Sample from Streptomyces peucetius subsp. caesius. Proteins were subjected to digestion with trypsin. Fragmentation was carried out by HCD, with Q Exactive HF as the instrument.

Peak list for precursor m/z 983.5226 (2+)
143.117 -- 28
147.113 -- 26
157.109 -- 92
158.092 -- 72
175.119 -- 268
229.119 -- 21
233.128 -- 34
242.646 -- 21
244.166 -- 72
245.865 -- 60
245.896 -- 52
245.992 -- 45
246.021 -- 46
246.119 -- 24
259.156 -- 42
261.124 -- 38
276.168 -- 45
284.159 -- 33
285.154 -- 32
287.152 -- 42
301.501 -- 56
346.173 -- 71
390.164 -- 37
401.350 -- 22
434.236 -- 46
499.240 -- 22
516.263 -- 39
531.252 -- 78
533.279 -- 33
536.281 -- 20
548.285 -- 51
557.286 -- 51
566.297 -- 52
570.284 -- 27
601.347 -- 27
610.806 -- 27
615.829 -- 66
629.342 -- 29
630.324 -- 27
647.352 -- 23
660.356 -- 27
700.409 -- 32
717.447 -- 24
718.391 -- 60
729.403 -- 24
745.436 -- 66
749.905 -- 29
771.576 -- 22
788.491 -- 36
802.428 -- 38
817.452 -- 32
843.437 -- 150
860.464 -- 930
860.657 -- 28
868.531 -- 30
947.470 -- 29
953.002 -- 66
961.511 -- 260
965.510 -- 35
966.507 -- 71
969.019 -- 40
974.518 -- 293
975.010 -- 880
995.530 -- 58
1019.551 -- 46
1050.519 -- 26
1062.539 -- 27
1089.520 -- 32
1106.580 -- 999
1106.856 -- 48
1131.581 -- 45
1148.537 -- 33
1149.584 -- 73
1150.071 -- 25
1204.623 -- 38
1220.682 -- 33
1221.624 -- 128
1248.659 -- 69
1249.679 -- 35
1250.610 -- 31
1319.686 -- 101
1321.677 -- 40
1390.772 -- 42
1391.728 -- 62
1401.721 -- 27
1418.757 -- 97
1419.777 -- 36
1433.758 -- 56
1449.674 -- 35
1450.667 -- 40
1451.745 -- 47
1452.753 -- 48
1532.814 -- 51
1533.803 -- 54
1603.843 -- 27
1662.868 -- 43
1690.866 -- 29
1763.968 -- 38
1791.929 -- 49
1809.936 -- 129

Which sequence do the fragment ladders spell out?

The precursor at m/z 983.5226 with charge 2+ has a neutral mass of 1965.031 Da.

y-ion series, C-terminus onward, starting at 19.018 (water plus a proton):
y1 175.119: +156.101 = R
y2 276.168: +101.049 = T
y4 434.236: +158.068 = a gap (could be A + S, or G + T, in either order)
y5 548.285: +114.049 = N
y6 647.352: +99.067 = V
y7 718.391: +71.039 = A
y8 817.452: +99.061 = V
y10 1019.551: +202.099 = a mass that would fit T + T
y11 1106.580: +87.029 = S
y12 1221.624: +115.044 = D
y14 1433.758: +212.134 = a gap (could be L/I + V, in either order)
y16 1662.868: +229.110 = a gap (could be Q + T, in either order)
y17 1809.936: +147.068 = F
Taking the last y ion from MH+ leaves 156.10 = R

From the N-terminus, the b series, with one proton (1.007) as its origin:
b(n) 533.279: +532.272 = unidentified residues
b(n) 745.436: +212.157 = a gap (could be L/I + V, in either order)
b(n) 860.464: +115.028 = D
b(n) 1149.584: +289.120 = unidentified residues
b(n) 1248.659: +99.075 = V
b(n) 1319.686: +71.027 = A
b(n) 1418.757: +99.071 = V
b(n) 1532.814: +114.057 = N
b(n) 1603.843: +71.029 = A
b(n) 1690.866: +87.023 = S
b(n) 1791.929: +101.063 = T
Gap from the last b ion to MH+ - H2O: 156.10 = R

Sequence with mass gaps: RF<229.110><212.157>DS<202.099>VAVNASTR.

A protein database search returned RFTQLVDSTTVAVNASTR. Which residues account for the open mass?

TQ weighs 229.106, for the gap of 229.110.
LV weighs 212.152, for the gap of 212.157.
TT weighs 202.095, for the gap of 202.099.
Calculated mass 1965.028 Da; observed 1965.031 Da.

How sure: 0.99
Assigned peaks: 157.109 is y1-H2O, 158.092 is y1-NH3, 175.119 is y1, 276.168 is y2, 285.154 is int. AVN, 287.152 is b2-NH3, 346.173 is y3-NH3, 434.236 is y4, 516.263 is b4-NH3, 531.252 is y5-NH3, 533.279 is b4, 548.285 is y5, 566.297 is b10-H2O 2+, 615.829 is b11-H2O 2+, 629.342 is b5-NH3, 630.324 is y6-NH3, 647.352 is y6, 660.356 is b12 2+, 717.447 is a6, 718.391 is y7, 745.436 is b6, 802.428 is b15 2+, 817.452 is y8, 843.437 is b7-NH3, 860.464 is b7, 974.518 is prec-H2O 2+, 975.010 is prec-NH3 2+, 1019.551 is y10, 1106.580 is y11, 1131.581 is b10-H2O, 1149.584 is b10, 1221.624 is y12, 1248.659 is b11, 1319.686 is b12, 1390.772 is a13, 1401.721 is b13-NH3, 1418.757 is b13, 1433.758 is y14, 1532.814 is b14, 1603.843 is b15, 1662.868 is y16, 1690.866 is b16, 1791.929 is b17, 1809.936 is y17